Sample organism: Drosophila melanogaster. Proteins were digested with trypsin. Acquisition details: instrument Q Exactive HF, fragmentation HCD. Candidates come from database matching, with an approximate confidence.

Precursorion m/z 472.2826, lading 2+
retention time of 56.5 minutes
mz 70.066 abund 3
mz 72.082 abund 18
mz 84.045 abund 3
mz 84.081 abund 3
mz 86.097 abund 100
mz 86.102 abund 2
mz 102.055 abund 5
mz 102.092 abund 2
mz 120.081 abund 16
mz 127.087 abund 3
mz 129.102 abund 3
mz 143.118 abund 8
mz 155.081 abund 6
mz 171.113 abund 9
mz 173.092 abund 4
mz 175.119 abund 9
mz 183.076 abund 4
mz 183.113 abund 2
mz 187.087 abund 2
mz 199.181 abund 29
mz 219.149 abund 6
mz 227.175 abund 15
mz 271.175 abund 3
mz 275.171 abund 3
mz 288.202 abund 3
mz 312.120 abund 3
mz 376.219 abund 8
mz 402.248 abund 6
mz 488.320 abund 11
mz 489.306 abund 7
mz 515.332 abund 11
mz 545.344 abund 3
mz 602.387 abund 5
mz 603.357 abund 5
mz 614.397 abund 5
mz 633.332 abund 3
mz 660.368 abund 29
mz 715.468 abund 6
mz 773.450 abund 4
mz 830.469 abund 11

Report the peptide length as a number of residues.
A total of 9 residues.

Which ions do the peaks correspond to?
immonium L/I 86.10; y6 660.37; internal LL-CO 199.18; internal LL 227.18; y4 488.32; y8 830.47; b2 171.11; y1 175.12; a2 143.12; y7 773.45; y2 288.20; y2-NH3 271.18

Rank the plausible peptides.
LGLGDSLLR (very strong, 99%)

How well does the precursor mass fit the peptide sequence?
The error is +0.9 ppm relative to the theoretical m/z of 472.2822.

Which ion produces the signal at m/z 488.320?
The annotation at m/z 488.320 is y4, which stands for the last 4 residues (SLLR), charge 1+.